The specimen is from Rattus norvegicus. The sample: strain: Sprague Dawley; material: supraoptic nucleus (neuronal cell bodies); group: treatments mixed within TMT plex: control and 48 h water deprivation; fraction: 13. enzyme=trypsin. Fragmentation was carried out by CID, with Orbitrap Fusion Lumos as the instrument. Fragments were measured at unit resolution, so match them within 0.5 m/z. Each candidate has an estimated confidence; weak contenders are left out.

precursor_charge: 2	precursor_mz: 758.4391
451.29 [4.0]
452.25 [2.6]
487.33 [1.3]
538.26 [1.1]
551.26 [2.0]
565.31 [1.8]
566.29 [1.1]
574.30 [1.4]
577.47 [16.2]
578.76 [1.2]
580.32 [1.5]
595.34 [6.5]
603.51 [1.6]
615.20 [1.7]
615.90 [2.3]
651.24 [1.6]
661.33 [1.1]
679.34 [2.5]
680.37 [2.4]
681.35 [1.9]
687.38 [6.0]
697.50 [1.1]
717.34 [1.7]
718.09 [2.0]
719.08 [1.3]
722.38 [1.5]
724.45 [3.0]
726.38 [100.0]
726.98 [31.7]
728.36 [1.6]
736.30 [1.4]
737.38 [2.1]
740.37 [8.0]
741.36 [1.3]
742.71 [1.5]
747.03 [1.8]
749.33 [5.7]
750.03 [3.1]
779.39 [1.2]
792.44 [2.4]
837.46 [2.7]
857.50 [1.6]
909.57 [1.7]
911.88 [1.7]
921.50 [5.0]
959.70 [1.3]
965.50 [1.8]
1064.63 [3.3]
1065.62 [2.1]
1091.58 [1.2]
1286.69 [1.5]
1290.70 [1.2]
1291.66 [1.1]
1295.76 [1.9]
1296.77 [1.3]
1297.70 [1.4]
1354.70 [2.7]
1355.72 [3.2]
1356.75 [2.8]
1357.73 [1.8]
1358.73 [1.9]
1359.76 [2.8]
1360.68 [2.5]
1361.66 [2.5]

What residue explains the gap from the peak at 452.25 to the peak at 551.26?
Gap of 99.01 observed, consistent with residue mass 99.07 for valine (V).

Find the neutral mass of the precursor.
1514.864 Da, from (m/z − 1.00728) × 2.

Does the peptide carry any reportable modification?
Yes, record a TMTpro tag on the N-terminus, oxidation on M1 and a TMTpro tag on K8.

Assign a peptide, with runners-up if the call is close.
* [TMTpro]-M[Oxidation]VQLEGSK[TMTpro], probability 0.99

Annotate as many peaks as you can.
y1 = 451.29; b1 = 452.25; b2 = 551.26; y3-H2O = 577.47; y3 = 595.34; b3 = 679.34; y4 = 724.45; precursor-H2O++ = 749.33; b4 = 792.44; y5 = 837.46; b5 = 921.50; y7 = 1064.63